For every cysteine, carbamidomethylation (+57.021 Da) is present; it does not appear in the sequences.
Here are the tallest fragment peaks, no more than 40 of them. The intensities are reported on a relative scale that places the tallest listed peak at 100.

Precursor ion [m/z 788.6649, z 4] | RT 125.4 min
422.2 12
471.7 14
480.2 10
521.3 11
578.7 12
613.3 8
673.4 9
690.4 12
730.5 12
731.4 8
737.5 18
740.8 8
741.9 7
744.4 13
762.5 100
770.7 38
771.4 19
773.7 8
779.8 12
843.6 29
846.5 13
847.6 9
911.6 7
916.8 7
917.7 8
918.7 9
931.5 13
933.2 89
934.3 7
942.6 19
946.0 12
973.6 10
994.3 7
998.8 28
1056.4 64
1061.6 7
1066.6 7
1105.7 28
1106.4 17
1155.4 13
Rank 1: RGAPNTFVVVDMPIGAVGISMTQDLNHALK
P(correct): 60%
Could also be: none
Neutral mass: 3150.630 Da
Ion assignments:
* 933.2 = y18^2+
* 998.8 = y19^2+
* 1056.4 = y20^2+
* 1105.7 = y21^2+
* 737.5 = y21^3+
* 1155.4 = y22^2+
* 770.7 = y22^3+
* 744.4 = b7
* 843.6 = b8
* 422.2 = b8^2+
* 942.6 = b9
* 471.7 = b9^2+
* 521.3 = b10^2+

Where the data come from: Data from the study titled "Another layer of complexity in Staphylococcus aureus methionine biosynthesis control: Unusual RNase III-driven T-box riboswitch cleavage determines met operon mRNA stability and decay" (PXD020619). Sample: Staphylococcus aureus subsp. aureus str. Newman. Digest: trypsin. Method used for fragmentation: CID. Low-resolution MS/MS; allow 0.5 m/z on fragment masses.